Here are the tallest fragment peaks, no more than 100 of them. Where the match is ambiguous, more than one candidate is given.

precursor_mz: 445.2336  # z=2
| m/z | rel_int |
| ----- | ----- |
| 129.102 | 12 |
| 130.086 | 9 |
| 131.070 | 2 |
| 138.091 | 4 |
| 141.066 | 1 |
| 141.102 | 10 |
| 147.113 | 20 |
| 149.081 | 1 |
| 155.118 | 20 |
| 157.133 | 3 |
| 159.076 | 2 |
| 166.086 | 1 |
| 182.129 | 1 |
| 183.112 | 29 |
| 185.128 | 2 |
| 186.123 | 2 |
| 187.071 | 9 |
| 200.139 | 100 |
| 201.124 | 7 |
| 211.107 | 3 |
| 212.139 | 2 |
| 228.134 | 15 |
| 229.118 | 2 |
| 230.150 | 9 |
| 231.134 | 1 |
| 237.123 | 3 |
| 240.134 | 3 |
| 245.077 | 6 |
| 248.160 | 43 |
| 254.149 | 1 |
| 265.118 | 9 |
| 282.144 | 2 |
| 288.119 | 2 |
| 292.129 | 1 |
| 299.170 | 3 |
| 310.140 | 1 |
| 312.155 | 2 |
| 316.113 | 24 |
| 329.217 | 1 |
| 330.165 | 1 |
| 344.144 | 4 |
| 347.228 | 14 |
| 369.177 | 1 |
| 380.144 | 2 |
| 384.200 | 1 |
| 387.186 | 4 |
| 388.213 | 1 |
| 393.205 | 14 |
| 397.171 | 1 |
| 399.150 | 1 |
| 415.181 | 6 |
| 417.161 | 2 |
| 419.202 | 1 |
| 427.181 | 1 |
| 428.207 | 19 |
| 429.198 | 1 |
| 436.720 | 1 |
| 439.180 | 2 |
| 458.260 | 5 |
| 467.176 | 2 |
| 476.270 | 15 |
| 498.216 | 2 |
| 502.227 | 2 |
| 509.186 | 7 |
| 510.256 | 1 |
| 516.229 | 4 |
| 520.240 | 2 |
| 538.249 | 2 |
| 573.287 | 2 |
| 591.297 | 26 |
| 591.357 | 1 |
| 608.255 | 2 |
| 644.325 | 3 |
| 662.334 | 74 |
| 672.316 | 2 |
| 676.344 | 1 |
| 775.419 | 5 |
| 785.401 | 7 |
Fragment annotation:
147.113: y1 +K
248.160: y2 +T
347.228: y3 +V
476.270: y4 +E
591.297: y5 +D
662.334: y6 +A
775.419: y7 +L
388.213: y7²⁺
228.134: b2 +NL
299.170: b3 +A
129.102: y1-H2O
130.086: y1-NH3
230.150: y2-H2O
231.134: y2-NH3
329.217: y3-H2O
458.260: y4-H2O
573.287: y5-H2O
644.325: y6-H2O
211.107: b2-NH3
282.144: b3-NH3
397.171: b4-NH3
200.139: a2
436.720: parent-NH3²⁺
157.133: internal LA-CO
159.076: internal AD-CO
183.112: internal VT-H2O
185.128: internal LA
187.071: internal AD
201.124: internal VT
229.118: internal EV
245.077: internal DE
312.155: internal EVT-H2O
316.113: internal ADE
330.165: internal EVT
344.144: internal DEV
415.181: internal ADEV
429.198: internal LADE
Likeliest peptide: NLADEVTK, almost certain, 99%
Modified residues: none
Calculated mass: 888.4553 Da
Precursor mass error: -2.9 ppm
Share of listed intensity explained: 76%
Cleavages seen: 7 of 7
Measured neutral mass: 888.453 Da
Stretches of unproven order: none

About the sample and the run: The material is from Marchantia polymorpha. Proteins were subjected to digestion with trypsin. The fragmentation method was HCD, and the measurements were made on Orbitrap Exploris 480.